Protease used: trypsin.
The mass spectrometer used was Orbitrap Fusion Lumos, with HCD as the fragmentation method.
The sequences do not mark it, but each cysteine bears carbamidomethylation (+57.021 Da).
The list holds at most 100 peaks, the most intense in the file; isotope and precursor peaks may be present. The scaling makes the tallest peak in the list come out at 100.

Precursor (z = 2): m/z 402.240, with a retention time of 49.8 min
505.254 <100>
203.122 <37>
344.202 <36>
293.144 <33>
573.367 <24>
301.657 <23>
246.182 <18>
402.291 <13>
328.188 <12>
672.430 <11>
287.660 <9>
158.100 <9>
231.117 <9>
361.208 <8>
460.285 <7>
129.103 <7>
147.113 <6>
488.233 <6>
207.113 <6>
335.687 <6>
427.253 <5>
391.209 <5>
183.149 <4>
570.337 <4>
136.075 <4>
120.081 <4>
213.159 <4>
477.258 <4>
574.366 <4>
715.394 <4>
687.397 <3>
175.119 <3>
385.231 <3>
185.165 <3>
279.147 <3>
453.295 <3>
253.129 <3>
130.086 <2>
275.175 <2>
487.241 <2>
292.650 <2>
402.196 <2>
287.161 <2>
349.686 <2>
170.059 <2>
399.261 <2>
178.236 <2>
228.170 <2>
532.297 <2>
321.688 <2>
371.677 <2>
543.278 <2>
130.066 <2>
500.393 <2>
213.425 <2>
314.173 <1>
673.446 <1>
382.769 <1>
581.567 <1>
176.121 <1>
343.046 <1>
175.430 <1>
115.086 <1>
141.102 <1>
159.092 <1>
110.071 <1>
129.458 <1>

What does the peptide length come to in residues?
7 residues long.

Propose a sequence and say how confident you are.
MVIVDVK, probability 99%

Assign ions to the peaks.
[(203.12, "a2"), (344.20, "b3"), (573.37, "y5"), (246.18, "y2"), (328.19, "int IVD"), (672.43, "y6"), (231.12, "b2"), (361.21, "y3"), (460.29, "y4"), (129.10, "y1-H2O"), (147.11, "y1"), (574.37, "y5 13C"), (130.09, "y1-NH3"), (228.17, "y2-H2O"), (314.17, "int VDV")]

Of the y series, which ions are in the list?
y1, y2, y3, y4, y5 and y6.

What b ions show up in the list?
b2 and b3.